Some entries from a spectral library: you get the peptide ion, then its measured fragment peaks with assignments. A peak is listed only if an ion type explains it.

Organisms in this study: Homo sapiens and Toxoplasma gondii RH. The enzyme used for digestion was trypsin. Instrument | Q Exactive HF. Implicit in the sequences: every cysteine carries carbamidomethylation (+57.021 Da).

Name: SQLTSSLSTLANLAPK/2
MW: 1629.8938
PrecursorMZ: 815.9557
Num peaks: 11
129.103 14 y1-H2O
147.113 12 y1
216.099 52 b2
244.166 25 y2
329.184 26 b3
613.364 21 y6
914.526 100 y9
1027.628 31 y10
1114.635 71 y11
1201.665 61 y12
1302.728 88 y13
Match probability: 0.99

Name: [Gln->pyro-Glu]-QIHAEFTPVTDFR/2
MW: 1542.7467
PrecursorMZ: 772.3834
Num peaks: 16
322.188 21 y2
362.183 25 b3
433.221 16 b4
562.264 36 b5
660.326 16 y11 2+
709.333 20 b6
734.384 56 y6
763.377 16 precursor-H2O 2+
792.371 28 b7-H2O
810.379 13 b7
817.419 18 y7-H2O
835.431 39 y7
982.501 74 y8
1093.538 16 y9-H2O
1111.544 86 y9
1182.581 100 y10
Match probability: 0.99

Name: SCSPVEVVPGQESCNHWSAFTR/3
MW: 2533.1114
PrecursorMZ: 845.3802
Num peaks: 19
326.172 4 int(PVE)
425.240 6 int(PVEV)
494.270 3 y4
581.306 5 y5
697.796 3 y11 2+
749.360 3 y6-H2O
767.384 9 y6
790.341 5 y13 2+
830.360 17 y14-NH3 2+
838.865 100 y14 2+
886.419 2 y7-H2O
888.400 20 y15 2+
904.441 8 y7
1002.456 3 y17 2+
1018.474 8 y8
1178.509 8 y9
1265.554 16 y10
1394.583 12 y11
1676.731 59 y14
Match probability: 0.99

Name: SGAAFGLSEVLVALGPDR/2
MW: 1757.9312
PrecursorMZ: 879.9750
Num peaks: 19
120.081 2 F immonium
175.119 2 y1
216.098 3 b3
287.137 2 b4
387.198 2 y3
427.194 2 y4-NH3
434.202 1 b5
444.220 6 y4
473.215 2 b6-H2O
557.303 5 y5
628.341 11 y6
727.413 14 y7
840.495 17 y8
939.558 19 y9
1068.599 17 y10
1155.637 95 y11
1268.713 24 y12
1325.747 100 y13
1472.817 35 y14
Match probability: 0.99